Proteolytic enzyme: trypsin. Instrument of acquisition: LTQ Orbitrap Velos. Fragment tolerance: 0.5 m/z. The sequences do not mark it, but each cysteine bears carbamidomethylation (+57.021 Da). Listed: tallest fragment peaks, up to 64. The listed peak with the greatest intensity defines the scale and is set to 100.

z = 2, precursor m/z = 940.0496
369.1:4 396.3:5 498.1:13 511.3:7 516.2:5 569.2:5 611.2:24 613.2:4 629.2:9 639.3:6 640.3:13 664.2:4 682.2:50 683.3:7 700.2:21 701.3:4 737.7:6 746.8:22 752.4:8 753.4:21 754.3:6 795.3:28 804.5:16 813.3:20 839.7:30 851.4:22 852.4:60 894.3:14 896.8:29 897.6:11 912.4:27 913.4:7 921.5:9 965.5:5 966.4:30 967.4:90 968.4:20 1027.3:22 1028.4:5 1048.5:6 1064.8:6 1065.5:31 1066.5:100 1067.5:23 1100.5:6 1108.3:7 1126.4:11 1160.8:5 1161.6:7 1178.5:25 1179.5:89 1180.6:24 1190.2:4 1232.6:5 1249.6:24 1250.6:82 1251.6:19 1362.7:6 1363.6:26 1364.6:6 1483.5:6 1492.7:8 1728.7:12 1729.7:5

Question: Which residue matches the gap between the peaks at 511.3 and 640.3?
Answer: The difference is 129.0, which corresponds to glutamate (E), residue mass 129.0.

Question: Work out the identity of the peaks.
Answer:
m/z 396.3: y3
m/z 511.3: y4
m/z 640.3: y5
m/z 753.4: y6
m/z 852.4: y7
m/z 967.4: y8
m/z 1066.5: y9
m/z 1179.5: y10
m/z 1250.6: y11
m/z 1363.6: y12
m/z 1492.7: y13
m/z 746.8: y13^2+
m/z 804.5: y14^2+
m/z 839.7: y15^2+
m/z 516.2: b5
m/z 629.2: b6
m/z 700.2: b7
m/z 813.3: b8
m/z 912.4: b9
m/z 1027.3: b10
m/z 1126.4: b11
m/z 1483.5: b14
m/z 1728.7: b16
m/z 1048.5: y9-H2O
m/z 1161.6: y10-H2O
m/z 1232.6: y11-H2O
m/z 369.1: b4-H2O
m/z 498.1: b5-H2O
m/z 611.2: b6-H2O
m/z 795.3: b8-H2O
m/z 894.3: b9-H2O
m/z 682.2: b7-H2O or y12^2+
m/z 701.3: b7 M+1
m/z 754.3: y6 M+1
m/z 913.4: b9 M+1
m/z 968.4: y8 M+1
m/z 1028.4: b10 M+1
m/z 1067.5: y9 M+1
m/z 1180.6: y10 M+1
m/z 1251.6: y11 M+1
m/z 1364.6: y12 M+1
m/z 1729.7: b16 M+1

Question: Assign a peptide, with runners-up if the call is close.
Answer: SLADELALVDVLEDK(+4)LK(+4), almost certain

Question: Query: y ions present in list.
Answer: y3, y4, y5, y6, y7, y8, y9, y10, y11, y12, y13, y14 and y15.

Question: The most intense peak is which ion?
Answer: The ion y9 accounts for m/z 1066.5: the last 9 residues (VDVLEDKLK), charge 1+.

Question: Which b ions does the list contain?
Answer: b5, b6, b7, b8, b9, b10, b11, b14 and b16.